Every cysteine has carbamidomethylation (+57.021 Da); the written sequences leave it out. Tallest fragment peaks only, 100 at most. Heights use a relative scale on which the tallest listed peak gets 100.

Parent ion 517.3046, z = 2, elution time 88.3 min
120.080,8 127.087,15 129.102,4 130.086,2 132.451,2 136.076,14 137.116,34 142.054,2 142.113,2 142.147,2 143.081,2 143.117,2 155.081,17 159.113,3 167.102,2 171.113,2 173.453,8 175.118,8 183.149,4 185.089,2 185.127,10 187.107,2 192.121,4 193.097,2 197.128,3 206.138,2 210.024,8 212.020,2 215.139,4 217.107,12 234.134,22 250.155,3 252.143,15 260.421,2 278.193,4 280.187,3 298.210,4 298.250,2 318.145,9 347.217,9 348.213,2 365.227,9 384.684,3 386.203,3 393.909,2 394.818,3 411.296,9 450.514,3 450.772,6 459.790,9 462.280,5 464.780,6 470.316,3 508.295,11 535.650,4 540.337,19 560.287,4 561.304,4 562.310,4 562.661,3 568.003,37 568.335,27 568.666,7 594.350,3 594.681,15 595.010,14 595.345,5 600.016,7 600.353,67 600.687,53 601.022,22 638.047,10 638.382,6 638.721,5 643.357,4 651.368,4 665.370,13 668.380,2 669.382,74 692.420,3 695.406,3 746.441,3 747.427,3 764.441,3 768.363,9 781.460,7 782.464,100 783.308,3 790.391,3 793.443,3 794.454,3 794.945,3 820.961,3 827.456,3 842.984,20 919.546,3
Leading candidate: DK(+8)LEEILR(+10)
Chance of being right: 99%
Modifications: a heavy SILAC label on K2 and a heavy SILAC label on R8
Formula: C32[13C]12H78N6[15N]6O15
Theoretical neutral mass: 1032.5934 Da
Precursor error: +1.2 ppm
Backbone bonds with an ion: 7 of 7
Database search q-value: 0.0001
Ion assignments: 185.127 y1, 298.210 y2, 411.296 y3, 540.337 y4, 669.382 y5, 782.464 y6, 459.790 y7++, 252.143 b2, 365.227 b3, 651.368 y5-H2O, 234.134 b2-H2O, 347.217 b3-H2O, 508.295 parent-H2O++

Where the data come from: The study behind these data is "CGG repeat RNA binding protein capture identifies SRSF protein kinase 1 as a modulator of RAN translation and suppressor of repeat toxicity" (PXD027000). Taxon: Homo sapiens. Sample details: strain: HEK293T; material: cells; extract: FLAG pull-down of PP7-tagged RNA. Proteolysis was carried out with trypsin. Run on Orbitrap Fusion, fragmented with HCD.